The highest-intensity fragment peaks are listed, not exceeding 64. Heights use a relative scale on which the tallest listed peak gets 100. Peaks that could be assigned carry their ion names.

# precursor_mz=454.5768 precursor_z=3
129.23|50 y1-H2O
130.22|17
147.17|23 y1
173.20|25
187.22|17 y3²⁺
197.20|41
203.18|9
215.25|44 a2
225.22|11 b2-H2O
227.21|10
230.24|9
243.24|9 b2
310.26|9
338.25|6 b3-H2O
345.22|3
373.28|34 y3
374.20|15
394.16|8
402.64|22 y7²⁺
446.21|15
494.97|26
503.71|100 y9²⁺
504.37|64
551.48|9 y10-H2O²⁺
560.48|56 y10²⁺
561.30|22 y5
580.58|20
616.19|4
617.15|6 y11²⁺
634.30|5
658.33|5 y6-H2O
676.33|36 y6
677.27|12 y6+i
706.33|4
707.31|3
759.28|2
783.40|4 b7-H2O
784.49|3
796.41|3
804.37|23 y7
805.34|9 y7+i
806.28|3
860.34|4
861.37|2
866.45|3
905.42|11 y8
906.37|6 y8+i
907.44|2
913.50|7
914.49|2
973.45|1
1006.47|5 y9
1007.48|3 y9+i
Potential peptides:
1) ELITTKDTSPEK - 0.99
Formula: C58H100N14O23
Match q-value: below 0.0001
Protein: Microtubule-associated protein 2 (Map2, P20357)
Species: Mus musculus
Measured neutral mass: 1360.709 Da
Residues whose order the peaks leave open: T8-S9, P10-E11

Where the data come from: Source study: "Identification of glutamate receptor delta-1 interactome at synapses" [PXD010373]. The sample material stems from Mus musculus. Experimental condition: strain: Swiss; material: brain synaptic membrane fraction; time: postnatal day 15; extract: immunoprecipitation, on-bead tryptic digest. Peptides were generated by digestion with trypsin. Fragmentation by HCD; spectra measured on Orbitrap Fusion Lumos. Fragment tolerance: 0.5 m/z.